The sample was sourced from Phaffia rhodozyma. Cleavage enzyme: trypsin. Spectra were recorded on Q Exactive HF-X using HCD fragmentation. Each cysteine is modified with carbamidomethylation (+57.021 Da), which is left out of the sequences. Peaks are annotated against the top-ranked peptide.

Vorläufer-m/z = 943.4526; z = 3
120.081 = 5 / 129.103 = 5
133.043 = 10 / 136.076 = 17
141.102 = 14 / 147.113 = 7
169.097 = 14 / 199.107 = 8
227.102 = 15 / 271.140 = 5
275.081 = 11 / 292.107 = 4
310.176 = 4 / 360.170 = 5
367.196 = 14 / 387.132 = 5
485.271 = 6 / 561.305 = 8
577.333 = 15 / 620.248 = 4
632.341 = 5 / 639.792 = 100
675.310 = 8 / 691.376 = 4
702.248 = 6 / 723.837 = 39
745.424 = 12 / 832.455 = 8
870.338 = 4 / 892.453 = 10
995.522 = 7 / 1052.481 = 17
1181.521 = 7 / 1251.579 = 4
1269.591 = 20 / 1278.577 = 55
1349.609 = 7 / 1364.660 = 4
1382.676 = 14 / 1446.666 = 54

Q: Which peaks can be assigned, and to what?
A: [(120.081, "imm. F"), (129.103, "y_1-H2O"), (133.043, "imm. C(cam)"), (136.076, "imm. Y"), (141.102, "internal PA-CO"), (147.113, "y_1"), (169.097, "internal PA"), (199.107, "internal PE-CO"), (227.102, "internal PE"), (275.081, "internal CGG"), (310.176, "y_2"), (367.196, "y_3"), (387.132, "internal PEC"), (485.271, "b_3"), (577.333, "y_5"), (632.341, "b_4"), (639.792, "y_11 2+"), (675.310, "y_12 2+"), (691.376, "y_6"), (702.248, "internal PECSNN"), (723.837, "y_13 2+"), (745.424, "b_5"), (832.455, "b_6"), (892.453, "y_8"), (995.522, "b_7"), (1052.481, "y_9"), (1181.521, "y_10"), (1251.579, "b_10-H2O"), (1269.591, "b_10"), (1278.577, "y_11"), (1349.609, "y_12"), (1364.660, "b_11-H2O"), (1382.676, "b_11"), (1446.666, "y_13")]

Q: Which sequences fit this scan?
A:
  IK(gg)EFLSYCGGLPAPECSNNPLGYK	confident, 99%

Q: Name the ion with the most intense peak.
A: The signal at m/z 639.792 is annotated y_11 2+: the last 11 residues (PECSNNPLGYK), charge 2+.

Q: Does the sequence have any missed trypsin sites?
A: None were missed.